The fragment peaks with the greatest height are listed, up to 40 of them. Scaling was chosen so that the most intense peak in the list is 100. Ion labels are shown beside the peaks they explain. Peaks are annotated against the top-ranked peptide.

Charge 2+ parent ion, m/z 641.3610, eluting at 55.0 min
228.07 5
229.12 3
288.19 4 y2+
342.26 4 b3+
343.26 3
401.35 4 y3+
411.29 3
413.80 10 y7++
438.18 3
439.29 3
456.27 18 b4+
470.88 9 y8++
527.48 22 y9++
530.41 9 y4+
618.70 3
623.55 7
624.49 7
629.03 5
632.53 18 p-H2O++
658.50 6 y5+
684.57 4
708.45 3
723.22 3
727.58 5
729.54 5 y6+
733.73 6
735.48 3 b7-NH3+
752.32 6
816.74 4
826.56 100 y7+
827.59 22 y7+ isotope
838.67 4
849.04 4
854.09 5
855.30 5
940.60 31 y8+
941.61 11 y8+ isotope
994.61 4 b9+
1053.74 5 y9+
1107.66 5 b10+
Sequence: LDINPAQEILR, 0.99
PTMs: none | Chemical formula: C56H96N16O18 | Error: -1.1 ppm | Explained intensity: 76% | Bonds covered: 9 of 10 | Measured neutral mass: 1280.707 Da | Order not shown by the fragments: L1-D2

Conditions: Sample details: run type: fraction series; organism: Methanosaeta and Candidatus Velamenicoccus archaeovorus (enrichment culture); material: cells; medium: methanogenic medium with limonene as carbon source; fraction: gel slice 10. Protein cleavage by trypsin. Instrument: LTQ Orbitrap Velos (fragmentation by CID). The fragment scans are low resolution (about ±0.5 m/z).